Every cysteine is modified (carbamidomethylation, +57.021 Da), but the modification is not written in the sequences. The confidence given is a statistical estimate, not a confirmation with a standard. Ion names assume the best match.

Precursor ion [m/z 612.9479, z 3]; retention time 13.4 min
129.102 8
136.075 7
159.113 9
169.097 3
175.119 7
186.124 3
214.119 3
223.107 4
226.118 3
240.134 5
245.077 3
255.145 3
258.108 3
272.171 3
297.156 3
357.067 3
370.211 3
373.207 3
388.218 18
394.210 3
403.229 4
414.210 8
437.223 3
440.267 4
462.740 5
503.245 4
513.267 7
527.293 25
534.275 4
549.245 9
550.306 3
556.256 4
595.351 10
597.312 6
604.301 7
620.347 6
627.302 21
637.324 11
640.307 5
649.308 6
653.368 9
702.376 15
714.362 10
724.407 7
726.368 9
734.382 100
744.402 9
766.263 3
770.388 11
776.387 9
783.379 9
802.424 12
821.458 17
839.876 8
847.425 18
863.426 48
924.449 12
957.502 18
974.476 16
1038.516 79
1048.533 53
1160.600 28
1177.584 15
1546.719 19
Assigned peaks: y1 +R 175.119 | y3 +VE 403.229 | y4 +F 550.306 | y5 +S 637.324 | y6 +P 734.382 | y7 +E 863.426 | y9 +GK 1048.533 | y10 +E 1177.584 | y14++ 839.876 | y8-NH3 974.476 | y13-NH3 1546.719
ID: ASDEQEEGKEPSFVER (confidence 99%)
Calculated mass: 1835.8174 Da | Precursor error: +2.5 ppm | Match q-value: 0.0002 | Order not fixed by the main ion series: A1-S2, D3-E6, G8-K9, V14-E15

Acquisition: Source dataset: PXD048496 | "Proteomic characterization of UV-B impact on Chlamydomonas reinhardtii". The biological material was derived from Chlamydomonas reinhardtii. Sample conditions: material: cells, membrane-enriched pellet; treatment: UV-B; time: 16 h; medium: High Salt Medium. Protease: trypsin. Data acquired on Q Exactive HF.